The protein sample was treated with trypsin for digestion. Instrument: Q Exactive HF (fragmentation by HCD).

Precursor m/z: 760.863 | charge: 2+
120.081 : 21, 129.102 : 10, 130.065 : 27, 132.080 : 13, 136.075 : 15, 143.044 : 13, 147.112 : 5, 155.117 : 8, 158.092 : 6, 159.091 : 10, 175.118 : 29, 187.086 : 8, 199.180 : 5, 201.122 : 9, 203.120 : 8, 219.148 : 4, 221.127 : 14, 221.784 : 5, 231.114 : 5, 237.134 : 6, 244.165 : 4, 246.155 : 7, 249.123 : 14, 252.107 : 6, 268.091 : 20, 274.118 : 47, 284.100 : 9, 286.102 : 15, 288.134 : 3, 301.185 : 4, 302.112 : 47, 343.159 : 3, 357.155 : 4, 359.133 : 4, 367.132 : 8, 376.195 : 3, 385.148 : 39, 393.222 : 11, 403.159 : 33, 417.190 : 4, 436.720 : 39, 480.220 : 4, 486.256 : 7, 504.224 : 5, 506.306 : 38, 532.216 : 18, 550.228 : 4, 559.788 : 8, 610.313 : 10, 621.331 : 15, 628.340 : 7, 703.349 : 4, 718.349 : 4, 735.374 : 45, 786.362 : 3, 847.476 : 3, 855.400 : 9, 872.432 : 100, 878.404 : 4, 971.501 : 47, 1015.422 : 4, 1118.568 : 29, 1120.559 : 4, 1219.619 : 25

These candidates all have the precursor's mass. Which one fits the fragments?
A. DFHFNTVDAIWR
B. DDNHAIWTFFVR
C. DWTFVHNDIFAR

C
Count of matched b and y ions: 2 for A, 2 for B and 19 for C.

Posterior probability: 99%
Ion assignments:
120.081,imm(F)
158.092,y1-17
159.091,imm(W)
175.118,y1
221.127,internal TF-28
231.114,internal TF-18
237.134,internal VH
246.155,y2
249.123,internal TF
252.107,internal HN
274.118,a2
284.100,b2-18
288.134,internal WT
302.112,b2
343.159,internal NDI
367.132,internal HND
376.195,y3-17
385.148,b3-18
393.222,y3
403.159,b3
436.720,y7^2+
480.220,internal HNDI
486.256,y8^2+
506.306,y4
532.216,b4-18
550.228,b4
559.788,y9^2+
610.313,y10^2+
621.331,y5
703.349,y11^2+
718.349,y6-17
735.374,y6
855.400,y7-17
872.432,y7
971.501,y8
1015.422,b8
1118.568,y9
1219.619,y10